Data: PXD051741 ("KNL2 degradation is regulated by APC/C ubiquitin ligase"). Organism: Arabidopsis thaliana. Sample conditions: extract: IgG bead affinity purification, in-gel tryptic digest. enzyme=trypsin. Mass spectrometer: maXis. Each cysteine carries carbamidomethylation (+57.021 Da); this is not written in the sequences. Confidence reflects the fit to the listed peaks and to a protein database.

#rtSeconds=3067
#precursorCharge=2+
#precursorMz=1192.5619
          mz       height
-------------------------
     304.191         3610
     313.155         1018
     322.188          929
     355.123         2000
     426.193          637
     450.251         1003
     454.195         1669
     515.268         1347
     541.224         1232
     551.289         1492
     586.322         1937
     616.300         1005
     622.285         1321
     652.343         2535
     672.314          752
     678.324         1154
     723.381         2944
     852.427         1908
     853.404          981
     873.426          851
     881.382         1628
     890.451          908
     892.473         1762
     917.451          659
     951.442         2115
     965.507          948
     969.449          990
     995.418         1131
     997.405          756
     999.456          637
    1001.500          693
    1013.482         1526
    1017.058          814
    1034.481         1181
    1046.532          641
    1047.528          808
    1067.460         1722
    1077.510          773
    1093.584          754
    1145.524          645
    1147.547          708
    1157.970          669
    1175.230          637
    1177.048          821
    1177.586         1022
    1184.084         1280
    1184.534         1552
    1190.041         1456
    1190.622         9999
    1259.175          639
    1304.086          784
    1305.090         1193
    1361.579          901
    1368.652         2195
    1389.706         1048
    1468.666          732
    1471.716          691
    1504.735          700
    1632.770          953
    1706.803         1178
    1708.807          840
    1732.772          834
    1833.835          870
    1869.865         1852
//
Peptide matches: {"MVQGVYSDDPQAQLEATTQFR": "very strong"}
Monoisotopic mass: 2383.1114 Da
Mass error: -0.9 ppm
Share of listed intensity explained: 28%
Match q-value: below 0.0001
Neutral mass: 2383.109 Da
What each peak is: [(322.19, "y2"), (450.25, "y3"), (515.27, "b5"), (551.29, "y4"), (652.34, "y5"), (678.32, "b6"), (723.38, "y6"), (852.43, "y7"), (965.51, "y8"), (995.42, "b9"), (1013.48, "y18(2+)"), (1077.51, "y19(2+)"), (1389.71, "y12"), (1504.74, "y13"), (1706.80, "y15"), (1732.77, "b16"), (1833.84, "b17"), (1869.87, "y16")]